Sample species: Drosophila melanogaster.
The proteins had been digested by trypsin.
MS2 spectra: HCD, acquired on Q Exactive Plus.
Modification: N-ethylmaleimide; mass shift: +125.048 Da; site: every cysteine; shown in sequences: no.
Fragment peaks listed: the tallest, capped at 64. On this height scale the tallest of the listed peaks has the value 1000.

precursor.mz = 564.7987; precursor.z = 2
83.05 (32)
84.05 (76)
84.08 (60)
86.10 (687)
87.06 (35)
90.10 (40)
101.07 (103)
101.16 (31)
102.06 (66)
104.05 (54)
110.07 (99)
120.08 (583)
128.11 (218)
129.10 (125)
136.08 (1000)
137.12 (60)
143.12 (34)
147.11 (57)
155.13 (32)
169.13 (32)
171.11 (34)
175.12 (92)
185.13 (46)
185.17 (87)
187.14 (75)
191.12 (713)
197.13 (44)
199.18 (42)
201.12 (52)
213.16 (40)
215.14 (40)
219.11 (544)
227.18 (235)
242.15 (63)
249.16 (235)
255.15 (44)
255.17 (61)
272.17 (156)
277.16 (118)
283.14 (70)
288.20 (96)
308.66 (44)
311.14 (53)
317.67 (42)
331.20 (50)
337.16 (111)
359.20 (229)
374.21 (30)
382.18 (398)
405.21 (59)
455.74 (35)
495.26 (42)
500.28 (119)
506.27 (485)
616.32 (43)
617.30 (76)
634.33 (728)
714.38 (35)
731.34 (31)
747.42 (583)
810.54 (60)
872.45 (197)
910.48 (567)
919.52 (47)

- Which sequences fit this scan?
  AFYLQFSPR
Probability correct: 99%

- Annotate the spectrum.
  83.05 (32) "unknown"
84.05 (76) "immonium Q-17"
84.08 (60) "unknown"
86.10 (687) "immonium L/I"
87.06 (35) "unknown"
90.10 (40) "unknown"
101.07 (103) "immonium Q"
101.16 (31) "unknown"
102.06 (66) "unknown"
104.05 (54) "unknown"
110.07 (99) "unknown"
120.08 (583) "immonium F"
128.11 (218) "unknown"
129.10 (125) "unknown"
136.08 (1000) "immonium Y"
137.12 (60) "unknown"
143.12 (34) "unknown"
147.11 (57) "unknown"
155.13 (32) "unknown"
169.13 (32) "unknown"
171.11 (34) "unknown"
175.12 (92) "y(1)"
185.13 (46) "unknown"
185.17 (87) "unknown"
187.14 (75) "unknown"
191.12 (713) "a(2)"
197.13 (44) "unknown"
199.18 (42) "unknown"
201.12 (52) "unknown"
213.16 (40) "unknown"
215.14 (40) "unknown"
219.11 (544) "b(2)"
227.18 (235) "unknown"
242.15 (63) "int(LQ)"
249.16 (235) "int(YL-28)"
255.15 (44) "y(2)-17"
255.17 (61) "unknown"
272.17 (156) "y(2)"
277.16 (118) "int(YL)"
283.14 (70) "int(FY-28)"
288.20 (96) "unknown"
308.66 (44) "y(5)-18^2"
311.14 (53) "int(FY)"
317.67 (42) "y(5)^2"
331.20 (50) "unknown"
337.16 (111) "unknown"
359.20 (229) "y(3)"
374.21 (30) "y(6)^2"
382.18 (398) "b(3)"
405.21 (59) "int(YLQ)"
455.74 (35) "y(7)^2"
495.26 (42) "b(4)"
500.28 (119) "unknown"
506.27 (485) "y(4)"
616.32 (43) "y(5)-18"
617.30 (76) "y(5)-17"
634.33 (728) "y(5)"
714.38 (35) "unknown"
731.34 (31) "unknown"
747.42 (583) "y(6)"
810.54 (60) "unknown"
872.45 (197) "unknown"
910.48 (567) "y(7)"
919.52 (47) "unknown"

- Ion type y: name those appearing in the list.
  y1, y2, y3, y4, y5, y6 and y7.